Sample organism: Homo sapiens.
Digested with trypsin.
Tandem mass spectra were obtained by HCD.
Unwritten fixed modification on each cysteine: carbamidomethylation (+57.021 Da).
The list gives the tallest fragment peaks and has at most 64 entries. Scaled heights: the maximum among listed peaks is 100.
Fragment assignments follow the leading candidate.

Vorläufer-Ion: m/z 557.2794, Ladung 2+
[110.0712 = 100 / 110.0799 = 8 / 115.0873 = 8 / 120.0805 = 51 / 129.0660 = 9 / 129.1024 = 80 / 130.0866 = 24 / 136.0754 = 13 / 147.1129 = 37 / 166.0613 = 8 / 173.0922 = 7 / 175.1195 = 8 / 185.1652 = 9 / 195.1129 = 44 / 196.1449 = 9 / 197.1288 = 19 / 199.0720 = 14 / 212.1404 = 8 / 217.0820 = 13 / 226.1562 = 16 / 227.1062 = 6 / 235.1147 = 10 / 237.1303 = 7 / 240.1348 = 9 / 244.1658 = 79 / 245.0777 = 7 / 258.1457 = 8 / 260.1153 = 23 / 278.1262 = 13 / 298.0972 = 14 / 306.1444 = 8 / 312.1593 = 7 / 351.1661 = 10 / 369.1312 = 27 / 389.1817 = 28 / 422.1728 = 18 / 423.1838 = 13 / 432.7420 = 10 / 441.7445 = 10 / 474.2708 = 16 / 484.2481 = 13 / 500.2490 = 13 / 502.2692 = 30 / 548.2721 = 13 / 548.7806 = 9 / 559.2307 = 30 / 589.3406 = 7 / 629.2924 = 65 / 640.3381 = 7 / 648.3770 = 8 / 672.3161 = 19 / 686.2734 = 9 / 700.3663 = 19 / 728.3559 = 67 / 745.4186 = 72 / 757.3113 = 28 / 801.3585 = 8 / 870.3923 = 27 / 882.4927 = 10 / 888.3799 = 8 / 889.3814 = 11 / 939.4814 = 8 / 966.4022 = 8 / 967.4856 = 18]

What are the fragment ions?
147.1129 y(1) +K | 244.1658 y(2) +P | 648.3770 y(6) | 745.4186 y(7) +P | 882.4927 y(8) +H | 441.7445 y(8)²⁺ | 369.1312 b(3) +ACH | 686.2734 b(6) +PGY | 757.3113 b(7) +A | 870.3923 b(8) +L | 129.1024 y(1)-H2O | 130.0866 y(1)-NH3 | 226.1562 y(2)-H2O | 548.2721 precursor-H2O²⁺ | 389.1817 PGYA internal | 502.2692 PGYAL internal | 110.0712 imm(H) | 136.0754 imm(Y)

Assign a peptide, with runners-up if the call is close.
ACHPGYALPK (confidence 99%)

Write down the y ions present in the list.
y1, y2, y6, y7 and y8.

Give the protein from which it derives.
Complement factor H (CFH, P08603), residues 415 to 424.

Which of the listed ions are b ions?
b3, b6, b7 and b8.